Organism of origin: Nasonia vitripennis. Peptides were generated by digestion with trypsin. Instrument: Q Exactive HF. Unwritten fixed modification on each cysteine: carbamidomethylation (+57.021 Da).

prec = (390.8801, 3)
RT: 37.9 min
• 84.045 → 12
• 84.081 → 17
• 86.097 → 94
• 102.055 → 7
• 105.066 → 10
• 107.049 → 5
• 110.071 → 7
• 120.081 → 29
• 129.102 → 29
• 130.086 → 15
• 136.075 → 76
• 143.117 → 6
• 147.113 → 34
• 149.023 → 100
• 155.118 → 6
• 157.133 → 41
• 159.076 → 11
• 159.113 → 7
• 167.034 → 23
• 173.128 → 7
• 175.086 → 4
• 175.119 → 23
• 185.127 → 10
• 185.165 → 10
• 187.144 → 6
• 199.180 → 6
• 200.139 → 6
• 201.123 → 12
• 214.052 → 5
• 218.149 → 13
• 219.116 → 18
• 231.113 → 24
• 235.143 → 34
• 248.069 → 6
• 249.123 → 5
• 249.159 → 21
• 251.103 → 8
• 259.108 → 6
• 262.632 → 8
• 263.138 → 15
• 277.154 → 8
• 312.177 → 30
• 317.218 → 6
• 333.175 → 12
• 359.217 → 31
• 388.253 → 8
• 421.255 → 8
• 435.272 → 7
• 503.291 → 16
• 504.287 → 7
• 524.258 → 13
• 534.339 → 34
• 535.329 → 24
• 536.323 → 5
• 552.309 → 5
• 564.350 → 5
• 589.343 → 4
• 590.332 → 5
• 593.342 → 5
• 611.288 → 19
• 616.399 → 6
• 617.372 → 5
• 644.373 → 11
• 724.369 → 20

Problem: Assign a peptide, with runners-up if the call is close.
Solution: ALYVISPDHR, near certain

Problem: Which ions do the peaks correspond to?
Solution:
- 86.10: L/I immonium
- 136.08: Y immonium
- 157.13: a2
- 312.18: y2
- 175.12: y1
- 724.37: y6
- 611.29: y5
- 524.26: y4
- 185.13: b2
- 262.63: y4^2
- 110.07: H immonium

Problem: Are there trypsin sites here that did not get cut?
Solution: No missed sites.